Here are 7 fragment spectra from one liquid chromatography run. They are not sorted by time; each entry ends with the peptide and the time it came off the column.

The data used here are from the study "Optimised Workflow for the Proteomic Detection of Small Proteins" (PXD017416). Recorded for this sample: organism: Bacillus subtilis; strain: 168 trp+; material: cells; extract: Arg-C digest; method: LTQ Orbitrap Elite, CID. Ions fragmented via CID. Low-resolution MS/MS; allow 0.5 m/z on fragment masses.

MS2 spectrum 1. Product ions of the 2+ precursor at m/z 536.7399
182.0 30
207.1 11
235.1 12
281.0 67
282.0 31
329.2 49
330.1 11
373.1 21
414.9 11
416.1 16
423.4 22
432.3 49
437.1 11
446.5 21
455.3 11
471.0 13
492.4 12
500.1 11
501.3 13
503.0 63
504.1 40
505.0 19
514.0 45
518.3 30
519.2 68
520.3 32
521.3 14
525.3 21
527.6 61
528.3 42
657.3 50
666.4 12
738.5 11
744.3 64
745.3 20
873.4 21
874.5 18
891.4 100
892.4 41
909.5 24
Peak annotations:
mz,ion
891.4,b7
744.3,b6
527.6,p-18(2+)
657.3,b5
329.2,y2
892.4,b7 13C
182.0,y1
909.5,y7
873.4,b7-18
745.3,b6 13C
416.1,y3
666.4,y5
455.3,y7(2+)
Top hit: YDQHLSFY
Probability correct: 99%
tR = 96.3 min

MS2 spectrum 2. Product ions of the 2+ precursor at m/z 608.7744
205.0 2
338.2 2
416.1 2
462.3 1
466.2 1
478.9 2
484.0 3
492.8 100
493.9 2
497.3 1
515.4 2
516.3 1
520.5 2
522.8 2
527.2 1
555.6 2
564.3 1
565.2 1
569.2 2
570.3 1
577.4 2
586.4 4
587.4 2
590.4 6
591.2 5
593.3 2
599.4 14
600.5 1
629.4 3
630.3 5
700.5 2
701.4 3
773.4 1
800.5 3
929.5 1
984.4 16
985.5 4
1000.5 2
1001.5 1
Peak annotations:
mz,ion
492.8,y9(2+)
984.4,y9
599.4,p-18(2+)
Top hit: TMPNSYGAYGR
Probability correct: 99%
tR = 51.0 min

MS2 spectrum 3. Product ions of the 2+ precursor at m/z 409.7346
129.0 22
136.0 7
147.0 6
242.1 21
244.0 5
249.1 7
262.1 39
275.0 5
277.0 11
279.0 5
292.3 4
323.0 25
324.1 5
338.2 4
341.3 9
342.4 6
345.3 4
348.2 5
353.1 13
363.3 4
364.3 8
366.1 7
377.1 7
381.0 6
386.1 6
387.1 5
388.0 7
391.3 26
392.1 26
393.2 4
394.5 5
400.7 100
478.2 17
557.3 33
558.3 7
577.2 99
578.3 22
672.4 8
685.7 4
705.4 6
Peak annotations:
mz,ion
400.7,p-18(2+)
577.2,y5
262.1,y2
557.3,b5
129.0,y1-18
578.3,y5 13C
242.1,b2
478.2,y4
353.1,y6(2+)
341.3,b3
672.4,b6
558.3,b5 13C
377.1,y3
705.4,y6
147.0,y1
244.0,y2-18
Top hit: LKVTDDK
Probability correct: 99%
tR = 20.5 min

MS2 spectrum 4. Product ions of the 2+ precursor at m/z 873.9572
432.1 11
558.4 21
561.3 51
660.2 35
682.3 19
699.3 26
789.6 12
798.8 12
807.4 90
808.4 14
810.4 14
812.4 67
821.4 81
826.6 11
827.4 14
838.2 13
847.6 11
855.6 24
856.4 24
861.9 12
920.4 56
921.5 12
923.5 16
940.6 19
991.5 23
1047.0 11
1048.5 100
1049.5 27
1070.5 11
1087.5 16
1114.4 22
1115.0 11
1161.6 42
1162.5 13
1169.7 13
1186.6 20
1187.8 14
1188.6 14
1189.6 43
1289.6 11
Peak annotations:
mz,ion
1048.5,y9
807.4,y6
920.4,y7
561.3,y4
1161.6,y10
660.2,y5
1049.5,y9 13C
699.3,b6
991.5,y8
558.4,a5
1186.6,b11
682.3,b6-17
940.6,b9
1087.5,b10
923.5,b9-17
808.4,y6 13C
810.4,b8-17
827.4,b8
1162.5,y10 13C
921.5,y7 13C
1289.6,y11
432.1,y3
1070.5,b10-17
Top hit: ITNEQLGALFVEEQR
Probability correct: 99%
tR = 152.6 min

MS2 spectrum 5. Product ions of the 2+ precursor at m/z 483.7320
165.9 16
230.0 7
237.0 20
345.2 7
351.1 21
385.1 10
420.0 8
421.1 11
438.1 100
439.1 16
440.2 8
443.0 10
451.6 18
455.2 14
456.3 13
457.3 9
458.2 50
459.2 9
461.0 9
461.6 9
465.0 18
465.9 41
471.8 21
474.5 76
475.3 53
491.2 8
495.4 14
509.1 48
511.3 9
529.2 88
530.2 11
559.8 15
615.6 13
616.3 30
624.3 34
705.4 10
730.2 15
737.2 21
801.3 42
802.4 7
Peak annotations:
mz,ion
438.1,y4
529.2,b5
474.5,p-18(2+)
458.2,b4
509.1,y5
801.3,b8
616.3,b6
737.2,y7
351.1,y3
237.0,y2
165.9,y1
439.1,y4 13C
730.2,b7
530.2,b5 13C
421.1,y4-17
459.2,b4 13C
491.2,y5-18
420.0,y4-18
230.0,b2
345.2,b3
802.4,b8 13C
Top hit: TKDLASNAM[Oxidation]
Probability correct: 99%
tR = 19.1 min

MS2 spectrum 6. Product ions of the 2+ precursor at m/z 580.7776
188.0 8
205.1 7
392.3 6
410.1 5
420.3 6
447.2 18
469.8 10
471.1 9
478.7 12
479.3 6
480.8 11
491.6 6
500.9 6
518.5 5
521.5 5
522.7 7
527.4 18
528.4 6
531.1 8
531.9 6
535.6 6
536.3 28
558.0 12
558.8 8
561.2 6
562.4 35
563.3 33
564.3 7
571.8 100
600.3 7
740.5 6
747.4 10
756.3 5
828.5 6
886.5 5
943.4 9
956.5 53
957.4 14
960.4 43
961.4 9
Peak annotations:
mz,ion
571.8,p-18(2+)
956.5,b9
960.4,y8
957.4,b9 13C
478.7,b9(2+)
480.8,y8(2+)
747.4,y5
961.4,y8 13C
943.4,y8-17
205.1,y1
828.5,b8
479.3,y3-17
Top hit: VTGGVNHYQW
Probability correct: 99%
tR = 70.0 min

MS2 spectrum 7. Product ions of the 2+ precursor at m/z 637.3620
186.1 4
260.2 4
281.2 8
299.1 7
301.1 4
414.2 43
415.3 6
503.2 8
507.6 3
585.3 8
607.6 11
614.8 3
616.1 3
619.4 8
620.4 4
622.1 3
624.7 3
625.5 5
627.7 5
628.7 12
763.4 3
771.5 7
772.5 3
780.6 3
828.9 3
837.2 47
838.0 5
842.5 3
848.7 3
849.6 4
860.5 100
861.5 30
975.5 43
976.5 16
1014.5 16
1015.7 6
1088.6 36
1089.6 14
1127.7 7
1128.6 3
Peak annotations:
mz,ion
860.5,y7
975.5,y8
414.2,b4
1088.6,y9
861.5,y7 13C
976.5,y8 13C
1014.5,b9
1089.6,y9 13C
628.7,p-18(2+)
503.2,y4
281.2,b3-18
771.5,b7
299.1,b3
1127.7,b10
415.3,b4 13C
1015.7,b9 13C
260.2,y2
186.1,b2
1128.6,b10 13C
763.4,y6
842.5,y7-18
772.5,b7 13C
Top hit: GKIDPFINELK
Probability correct: 99%
tR = 156.8 min